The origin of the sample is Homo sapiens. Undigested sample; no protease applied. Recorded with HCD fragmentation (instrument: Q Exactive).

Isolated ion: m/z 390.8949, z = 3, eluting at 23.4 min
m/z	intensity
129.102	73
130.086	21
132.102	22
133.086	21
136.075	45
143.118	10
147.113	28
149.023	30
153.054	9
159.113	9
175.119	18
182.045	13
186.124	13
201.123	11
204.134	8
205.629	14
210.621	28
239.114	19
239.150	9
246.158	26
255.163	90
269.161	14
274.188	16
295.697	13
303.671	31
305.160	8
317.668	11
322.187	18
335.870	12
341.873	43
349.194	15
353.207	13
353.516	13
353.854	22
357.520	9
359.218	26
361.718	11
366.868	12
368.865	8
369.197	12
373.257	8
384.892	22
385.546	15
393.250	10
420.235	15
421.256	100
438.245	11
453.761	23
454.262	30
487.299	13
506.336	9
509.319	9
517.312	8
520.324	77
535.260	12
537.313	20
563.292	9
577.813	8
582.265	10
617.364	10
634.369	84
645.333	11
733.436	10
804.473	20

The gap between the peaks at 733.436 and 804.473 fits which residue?
The gap comes to 71.037. The residue that fits is alanine (A), residue mass 71.037.

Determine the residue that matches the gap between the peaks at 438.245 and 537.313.
The distance between the peaks is 99.068, which fits the residue mass of valine (V), 99.068.

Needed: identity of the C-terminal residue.
F = phenylalanine.

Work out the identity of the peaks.
y2 +RF = 322.187 | y3 +V = 421.256 | y4 +V = 520.324 | y5 +N = 634.369 | y6 +V = 733.436 | y7 +A = 804.473 | y9^2 +TK = 517.312 | b2 +HT = 239.114 | b4 +KA = 438.245 | b5 +V = 537.313 | b5^2 = 269.161 | y2-NH3 = 305.160 | b4-H2O = 420.235 | b4-H2O^2 = 210.621 | b6-NH3^2 = 317.668 | a5 = 509.319 | parent-H2O^3 = 384.892

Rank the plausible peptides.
{"HTKAVNVVRF": 0.99}

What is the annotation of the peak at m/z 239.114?
The ion b2 accounts for m/z 239.114: the first 2 residues (HT), charge 1+.

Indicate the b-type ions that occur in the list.
b2, b4 and b5.

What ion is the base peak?
That peak, m/z 421.256, is y3: the last 3 residues (VRF), charge 1+.

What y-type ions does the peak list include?
y2, y3, y4, y5, y6, y7 and y9.